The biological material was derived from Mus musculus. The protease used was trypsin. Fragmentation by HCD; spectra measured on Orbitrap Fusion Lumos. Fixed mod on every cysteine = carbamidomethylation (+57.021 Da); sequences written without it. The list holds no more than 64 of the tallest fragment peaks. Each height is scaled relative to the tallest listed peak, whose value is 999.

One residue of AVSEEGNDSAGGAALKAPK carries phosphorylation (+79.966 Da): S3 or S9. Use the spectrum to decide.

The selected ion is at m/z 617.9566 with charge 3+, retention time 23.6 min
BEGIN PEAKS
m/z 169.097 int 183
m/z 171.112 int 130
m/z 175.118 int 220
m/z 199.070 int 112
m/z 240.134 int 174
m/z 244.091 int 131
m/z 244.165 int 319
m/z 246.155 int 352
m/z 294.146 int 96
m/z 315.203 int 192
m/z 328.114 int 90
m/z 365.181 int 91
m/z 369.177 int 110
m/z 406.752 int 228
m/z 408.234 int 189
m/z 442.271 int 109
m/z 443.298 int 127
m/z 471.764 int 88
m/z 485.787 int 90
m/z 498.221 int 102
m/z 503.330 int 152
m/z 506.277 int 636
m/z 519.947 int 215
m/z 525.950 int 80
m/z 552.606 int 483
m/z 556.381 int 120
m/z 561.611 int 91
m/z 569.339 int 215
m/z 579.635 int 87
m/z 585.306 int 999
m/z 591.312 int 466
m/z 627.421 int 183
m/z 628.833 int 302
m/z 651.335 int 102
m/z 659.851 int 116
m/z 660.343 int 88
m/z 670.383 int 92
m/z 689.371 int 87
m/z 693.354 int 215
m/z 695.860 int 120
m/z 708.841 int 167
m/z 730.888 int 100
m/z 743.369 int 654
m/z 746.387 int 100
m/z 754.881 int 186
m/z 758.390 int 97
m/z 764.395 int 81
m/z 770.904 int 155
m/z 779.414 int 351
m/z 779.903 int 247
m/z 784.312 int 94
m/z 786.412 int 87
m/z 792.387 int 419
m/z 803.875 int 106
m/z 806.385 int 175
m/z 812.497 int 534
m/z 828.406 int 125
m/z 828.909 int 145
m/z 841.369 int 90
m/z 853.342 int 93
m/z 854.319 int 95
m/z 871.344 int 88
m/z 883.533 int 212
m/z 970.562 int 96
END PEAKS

The residue carrying it is S3: AVS[+79.9663]EEGNDSAGGAALKAPK. With the modification on S3 there is a fit to y14++ at 628.833, y15++ at 693.354 and y11 at 970.562; with it on S9 there is not.

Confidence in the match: 99%
Peaks accounted for: 812.497 y9, 591.312 y13-H2O++, 792.387 y17-H3PO4++, 244.165 y2, 628.833 y14++, 406.752 y9++, 693.354 y15++, 883.533 y10, 315.203 y3, 627.421 y6, 169.097 internal-AP, 240.134 b3-H3PO4, 171.112 b2, 443.298 y4, 556.381 y5, 369.177 b4-H3PO4, 442.271 y10++, 498.221 b5-H3PO4, 970.562 y11, 784.312 b8-H3PO4, 485.787 y11++, 841.369 y17++, 871.344 b9-H3PO4